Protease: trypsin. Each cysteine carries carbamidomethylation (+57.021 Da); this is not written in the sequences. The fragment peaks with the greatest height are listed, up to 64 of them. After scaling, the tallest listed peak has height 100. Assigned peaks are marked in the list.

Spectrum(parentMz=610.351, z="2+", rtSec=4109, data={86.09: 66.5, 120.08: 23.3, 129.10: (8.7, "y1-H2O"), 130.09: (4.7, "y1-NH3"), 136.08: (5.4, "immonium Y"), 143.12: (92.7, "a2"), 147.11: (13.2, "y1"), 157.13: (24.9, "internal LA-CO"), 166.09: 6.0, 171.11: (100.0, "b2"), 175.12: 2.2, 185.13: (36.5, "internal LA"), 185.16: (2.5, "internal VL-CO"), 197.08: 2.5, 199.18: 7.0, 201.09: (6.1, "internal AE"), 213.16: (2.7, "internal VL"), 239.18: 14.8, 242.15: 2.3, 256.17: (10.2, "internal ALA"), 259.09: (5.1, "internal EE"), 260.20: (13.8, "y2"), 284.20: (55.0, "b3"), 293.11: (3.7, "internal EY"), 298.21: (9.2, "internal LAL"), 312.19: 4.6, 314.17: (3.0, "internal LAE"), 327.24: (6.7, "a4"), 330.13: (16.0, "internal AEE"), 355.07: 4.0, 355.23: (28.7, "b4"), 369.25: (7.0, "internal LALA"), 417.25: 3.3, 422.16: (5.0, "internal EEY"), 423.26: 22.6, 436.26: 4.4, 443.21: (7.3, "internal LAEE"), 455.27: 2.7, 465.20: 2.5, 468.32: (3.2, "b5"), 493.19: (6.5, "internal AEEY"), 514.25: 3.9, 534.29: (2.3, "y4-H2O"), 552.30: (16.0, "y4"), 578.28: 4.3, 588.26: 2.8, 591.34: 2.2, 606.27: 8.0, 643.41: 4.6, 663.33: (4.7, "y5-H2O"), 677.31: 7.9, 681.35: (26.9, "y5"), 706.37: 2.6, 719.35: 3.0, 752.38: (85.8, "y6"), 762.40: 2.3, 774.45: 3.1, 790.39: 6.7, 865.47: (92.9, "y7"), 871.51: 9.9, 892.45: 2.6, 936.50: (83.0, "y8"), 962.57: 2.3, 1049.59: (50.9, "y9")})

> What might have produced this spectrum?
AVLALAEEYLK
Match probability: 0.99

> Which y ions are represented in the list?
y1, y2, y4, y5, y6, y7, y8 and y9.

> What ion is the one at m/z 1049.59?
m/z: 1049.59 | Ion: y9 | Description: the last 9 residues (LALAEEYLK), charge 1+

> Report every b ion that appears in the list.
b2, b3, b4 and b5.

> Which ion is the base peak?
The ion b2 accounts for m/z 171.11: the first 2 residues (AV), charge 1+.